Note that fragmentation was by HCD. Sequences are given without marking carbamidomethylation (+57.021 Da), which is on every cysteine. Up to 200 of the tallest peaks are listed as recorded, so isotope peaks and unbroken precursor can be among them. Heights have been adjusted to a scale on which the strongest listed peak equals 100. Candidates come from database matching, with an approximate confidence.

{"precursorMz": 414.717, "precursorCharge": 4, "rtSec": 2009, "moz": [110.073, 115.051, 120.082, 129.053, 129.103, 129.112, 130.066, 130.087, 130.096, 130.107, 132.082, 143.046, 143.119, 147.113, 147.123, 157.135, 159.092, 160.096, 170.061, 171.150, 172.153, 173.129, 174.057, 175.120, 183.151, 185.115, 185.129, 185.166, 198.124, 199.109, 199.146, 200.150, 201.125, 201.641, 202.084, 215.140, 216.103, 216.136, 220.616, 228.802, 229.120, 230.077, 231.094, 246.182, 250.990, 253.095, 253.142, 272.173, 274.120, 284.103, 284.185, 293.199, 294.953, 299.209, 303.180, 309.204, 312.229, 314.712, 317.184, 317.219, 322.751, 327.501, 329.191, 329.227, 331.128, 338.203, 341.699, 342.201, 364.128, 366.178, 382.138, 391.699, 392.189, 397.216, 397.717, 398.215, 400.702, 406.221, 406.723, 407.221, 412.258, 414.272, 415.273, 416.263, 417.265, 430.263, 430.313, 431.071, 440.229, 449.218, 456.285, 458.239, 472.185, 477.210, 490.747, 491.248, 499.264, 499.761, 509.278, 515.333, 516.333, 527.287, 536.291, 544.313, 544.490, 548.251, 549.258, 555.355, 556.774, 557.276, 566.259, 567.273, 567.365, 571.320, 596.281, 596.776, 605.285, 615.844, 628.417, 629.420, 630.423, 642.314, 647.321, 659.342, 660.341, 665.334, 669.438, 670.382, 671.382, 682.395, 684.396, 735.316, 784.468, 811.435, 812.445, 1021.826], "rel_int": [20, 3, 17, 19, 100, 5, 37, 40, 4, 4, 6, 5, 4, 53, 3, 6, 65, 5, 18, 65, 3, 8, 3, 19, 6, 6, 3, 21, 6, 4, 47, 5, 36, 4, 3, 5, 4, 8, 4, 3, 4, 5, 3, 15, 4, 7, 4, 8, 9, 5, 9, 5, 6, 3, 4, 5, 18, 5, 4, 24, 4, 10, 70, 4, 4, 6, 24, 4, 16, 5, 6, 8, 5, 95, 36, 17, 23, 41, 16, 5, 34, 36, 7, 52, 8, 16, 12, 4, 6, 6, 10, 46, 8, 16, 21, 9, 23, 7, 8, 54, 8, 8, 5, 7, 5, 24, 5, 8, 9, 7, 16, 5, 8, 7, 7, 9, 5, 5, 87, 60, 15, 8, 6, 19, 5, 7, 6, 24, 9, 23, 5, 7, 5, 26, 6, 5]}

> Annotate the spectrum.
y1-18 (129.10) | y7-18^2+ (397.22) | imm(W) (159.09) | y1 (147.11) | y7^2+ (406.22) | y1-17 (130.09) | y7-18^2+ M+1 (397.72) | b4-18 (412.26) | y7 (811.44) | y6^2+ (341.70) | y3 (317.22) | y6 (682.40) | y8^2+ (499.26) | y8-17^2+ (490.75) | imm(H) (110.07) | b6 (659.34) | y7-18^2+ M+2 (398.22) | b4 (430.26) | internal EDH-18 (364.13) | y7^2+ M+1 (406.72) | y2 (246.18) | y9^2+ (556.77) | y5^2+ (284.19) | y8-17^2+ M+1 (491.25) | y5 (567.37) | b2 (216.14) | b6-17 (642.31) | b5-17 (527.29) | y8^2+ M+1 (499.76) | b5 (544.31) | y9^2+ M+1 (557.28) | b2-18 (198.12) | y7 M+1 (812.45) | internal EDH (382.14) | b6 M+1 (660.34) | y10-17^2+ (605.29) | y7^2+ M+2 (407.22) | imm(W) M+1 (160.10) | internal DHL (366.18) | y6^2+ M+1 (342.20) | internal TND (331.13) | b2-17 (199.11) | y3-18 (299.21)

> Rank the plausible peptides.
{"KSLTNDWEDHLAVK": "99%"}

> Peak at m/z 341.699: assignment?
m/z 341.699 is due to y6^2+, that is, the last 6 residues (DHLAVK), charge 2+.

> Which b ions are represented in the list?
b2, b4, b5 and b6.

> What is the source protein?
Heat shock protein HSP 90-alpha (HSP90AA1, P07900), residues 314 to 327 (shared; other genes: 1).